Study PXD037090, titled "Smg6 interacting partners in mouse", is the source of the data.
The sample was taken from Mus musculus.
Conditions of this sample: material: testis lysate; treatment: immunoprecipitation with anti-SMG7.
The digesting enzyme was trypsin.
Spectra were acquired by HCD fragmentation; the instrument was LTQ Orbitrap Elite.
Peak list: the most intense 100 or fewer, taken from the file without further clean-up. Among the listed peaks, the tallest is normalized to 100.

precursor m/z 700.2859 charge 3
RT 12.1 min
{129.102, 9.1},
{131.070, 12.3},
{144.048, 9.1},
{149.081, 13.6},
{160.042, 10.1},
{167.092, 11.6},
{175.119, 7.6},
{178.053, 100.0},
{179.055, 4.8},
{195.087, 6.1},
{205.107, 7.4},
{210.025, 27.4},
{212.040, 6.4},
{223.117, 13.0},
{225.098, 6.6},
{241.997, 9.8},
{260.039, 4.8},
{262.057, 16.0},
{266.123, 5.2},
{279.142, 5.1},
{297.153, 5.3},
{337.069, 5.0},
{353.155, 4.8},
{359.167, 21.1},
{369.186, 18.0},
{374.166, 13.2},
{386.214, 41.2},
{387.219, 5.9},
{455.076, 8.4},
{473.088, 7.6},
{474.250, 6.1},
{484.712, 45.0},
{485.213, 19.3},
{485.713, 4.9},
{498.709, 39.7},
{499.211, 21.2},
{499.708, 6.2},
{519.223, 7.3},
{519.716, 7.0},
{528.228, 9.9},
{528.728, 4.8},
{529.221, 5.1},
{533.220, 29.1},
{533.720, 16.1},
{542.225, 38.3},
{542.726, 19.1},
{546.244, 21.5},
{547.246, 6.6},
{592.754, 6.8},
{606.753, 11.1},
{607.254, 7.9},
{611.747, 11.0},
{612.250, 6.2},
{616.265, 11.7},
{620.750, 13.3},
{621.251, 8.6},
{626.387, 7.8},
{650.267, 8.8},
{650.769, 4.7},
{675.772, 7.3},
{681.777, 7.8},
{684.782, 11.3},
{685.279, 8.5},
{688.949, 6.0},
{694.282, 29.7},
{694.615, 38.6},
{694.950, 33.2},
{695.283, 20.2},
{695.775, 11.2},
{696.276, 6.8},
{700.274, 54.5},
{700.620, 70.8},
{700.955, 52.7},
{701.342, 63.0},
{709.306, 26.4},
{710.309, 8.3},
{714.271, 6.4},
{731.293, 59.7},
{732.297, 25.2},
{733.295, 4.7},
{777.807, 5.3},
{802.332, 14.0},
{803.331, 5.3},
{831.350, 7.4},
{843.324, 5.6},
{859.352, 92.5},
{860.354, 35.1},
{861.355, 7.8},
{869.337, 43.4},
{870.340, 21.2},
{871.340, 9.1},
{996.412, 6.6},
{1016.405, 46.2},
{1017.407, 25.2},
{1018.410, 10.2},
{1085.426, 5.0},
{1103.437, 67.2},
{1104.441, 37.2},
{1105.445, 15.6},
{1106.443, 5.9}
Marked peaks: 175.119 is y_1 | 386.214 is y_4 | 546.244 is y_5 | 709.306 is y_6 | 869.337 is y_7 | 1016.405 is y_8 | 1103.437 is y_9 | 620.750 is y_10^2 | 684.782 is y_12^2 | 359.167 is b_3 | 616.265 is b_6 | 731.293 is b_7 | 802.332 is b_8 | 859.352 is b_9 | 996.412 is b_10 | 498.709 is b_10^2 | 542.225 is b_11^2 | 695.775 is b_13^2 | 369.186 is y_4-NH3 | 529.221 is y_5-NH3 | 1085.426 is y_9-H2O | 611.747 is y_10-H2O^2 | 675.772 is y_12-H2O^2 | 714.271 is b_7-NH3 | 533.220 is b_11-H2O^2 | 606.753 is b_12-H2O^2 | 694.282 is precursor-H2O^3 | 167.092 is int. GH-CO | 195.087 is int. GH | 225.098 is int. HS | 266.123 is int. AGH | 353.155 is int. AGHS | 387.219 is y_4+i | 499.211 is b_10^2+i | 499.708 is b_10^2+2i | 533.720 is b_11-H2O^2+i | 542.726 is b_11^2+i | 547.246 is y_5+i | 607.254 is b_12-H2O^2+i | 612.250 is y_10-H2O^2+i | 621.251 is y_10^2+i | 685.279 is y_12^2+i | 694.615 is precursor-H2O^3+i | 694.950 is precursor-H2O^3+2i | 695.283 is precursor-H2O^3+3i | 696.276 is b_13^2+i | 710.309 is y_6+i | 732.297 is b_7+i | 733.295 is b_7+2i | 803.331 is b_8+i | 860.354 is b_9+i | 861.355 is b_9+2i | 870.340 is y_7+i | 871.340 is y_7+2i | 1017.407 is y_8+i | 1018.410 is y_8+2i | 1104.441 is y_9+i | 1105.445 is y_9+2i | 1106.443 is y_9+3i
Top candidate: RSDAGEDAGHSFC(cam)YC(cam)PGGR (prob. 0.99)
PTMs: carbamidomethylation on C13 and carbamidomethylation on C15; Formula: C84H123N29O31S2; Calculated mass: 2097.8381 Da; Error: -1.1 ppm; Order not fixed by the main ion series: R1-D3, A4-E6, P16-G18